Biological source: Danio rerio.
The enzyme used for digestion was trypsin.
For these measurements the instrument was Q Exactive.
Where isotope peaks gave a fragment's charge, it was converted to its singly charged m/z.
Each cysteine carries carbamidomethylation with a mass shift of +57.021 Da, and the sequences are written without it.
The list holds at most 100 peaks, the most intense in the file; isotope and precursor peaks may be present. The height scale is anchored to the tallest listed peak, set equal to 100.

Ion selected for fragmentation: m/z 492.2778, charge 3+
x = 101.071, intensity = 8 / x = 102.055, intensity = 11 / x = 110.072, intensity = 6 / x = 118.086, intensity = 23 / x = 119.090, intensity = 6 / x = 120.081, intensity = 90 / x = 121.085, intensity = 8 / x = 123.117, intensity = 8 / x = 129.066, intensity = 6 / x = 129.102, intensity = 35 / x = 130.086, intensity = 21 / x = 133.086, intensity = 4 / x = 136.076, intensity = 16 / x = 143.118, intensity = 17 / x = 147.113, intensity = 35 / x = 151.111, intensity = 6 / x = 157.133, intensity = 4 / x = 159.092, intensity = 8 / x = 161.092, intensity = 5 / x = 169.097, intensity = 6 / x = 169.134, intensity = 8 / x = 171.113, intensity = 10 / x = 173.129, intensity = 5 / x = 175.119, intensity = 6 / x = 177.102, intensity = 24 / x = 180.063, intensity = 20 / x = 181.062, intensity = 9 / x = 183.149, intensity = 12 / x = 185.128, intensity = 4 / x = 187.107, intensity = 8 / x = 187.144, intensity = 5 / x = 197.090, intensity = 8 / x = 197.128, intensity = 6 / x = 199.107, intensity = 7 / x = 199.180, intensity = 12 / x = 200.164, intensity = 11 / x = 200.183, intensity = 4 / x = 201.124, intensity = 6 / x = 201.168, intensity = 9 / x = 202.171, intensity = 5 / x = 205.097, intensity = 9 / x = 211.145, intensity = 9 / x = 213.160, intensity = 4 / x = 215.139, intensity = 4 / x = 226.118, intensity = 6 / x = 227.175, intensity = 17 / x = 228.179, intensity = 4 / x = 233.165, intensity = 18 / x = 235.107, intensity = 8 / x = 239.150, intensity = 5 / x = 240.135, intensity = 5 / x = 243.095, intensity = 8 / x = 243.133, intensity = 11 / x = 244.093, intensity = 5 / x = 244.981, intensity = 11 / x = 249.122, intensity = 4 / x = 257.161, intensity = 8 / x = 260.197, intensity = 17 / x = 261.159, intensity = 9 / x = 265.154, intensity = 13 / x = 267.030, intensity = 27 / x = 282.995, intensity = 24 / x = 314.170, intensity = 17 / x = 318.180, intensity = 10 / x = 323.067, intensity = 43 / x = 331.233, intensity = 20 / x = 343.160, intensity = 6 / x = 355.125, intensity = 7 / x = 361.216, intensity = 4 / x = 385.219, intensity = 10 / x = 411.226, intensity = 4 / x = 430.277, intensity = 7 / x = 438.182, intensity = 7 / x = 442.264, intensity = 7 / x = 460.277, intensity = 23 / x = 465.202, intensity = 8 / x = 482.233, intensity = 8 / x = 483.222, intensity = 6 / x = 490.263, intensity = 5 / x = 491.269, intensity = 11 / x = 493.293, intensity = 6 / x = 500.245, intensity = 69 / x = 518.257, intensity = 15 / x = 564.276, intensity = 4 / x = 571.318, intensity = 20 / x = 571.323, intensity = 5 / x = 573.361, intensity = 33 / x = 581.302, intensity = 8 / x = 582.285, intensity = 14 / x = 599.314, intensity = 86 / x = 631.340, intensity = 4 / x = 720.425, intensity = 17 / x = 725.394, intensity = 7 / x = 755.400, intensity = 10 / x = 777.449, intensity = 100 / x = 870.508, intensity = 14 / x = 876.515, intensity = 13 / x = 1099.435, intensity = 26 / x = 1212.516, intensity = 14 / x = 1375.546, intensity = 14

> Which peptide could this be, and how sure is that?
#1 KQQDVVGFLEALK, probability 99%

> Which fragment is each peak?
147.113 → y1
260.197 → y2
331.233 → y3
460.277 → y4
573.361 → y5
720.425 → y6
777.449 → y7
876.515 → y8
257.161 → b2
385.219 → b3
500.245 → b4
599.314 → b5
755.400 → b7
129.102 → y1-H2O
130.086 → y1-NH3
442.264 → y4-H2O
239.150 → b2-H2O
240.135 → b2-NH3
120.081 → b2-H2O++
482.233 → b4-H2O
483.222 → b4-NH3
581.302 → b5-H2O
582.285 → b5-NH3
571.318 → a5
157.133 → int. AL-CO
177.102 → int. GF-CO
185.128 → int. AL
205.097 → int. GF
215.139 → int. LE-CO
233.165 → int. FL-CO
243.133 → int. LE
244.093 → int. QD
261.159 → int. FL
314.170 → int. DVV
318.180 → int. GFL
343.160 → int. QDV
101.071 → imm. Q
102.055 → imm. E

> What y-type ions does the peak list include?
y1, y2, y3, y4, y5, y6, y7 and y8.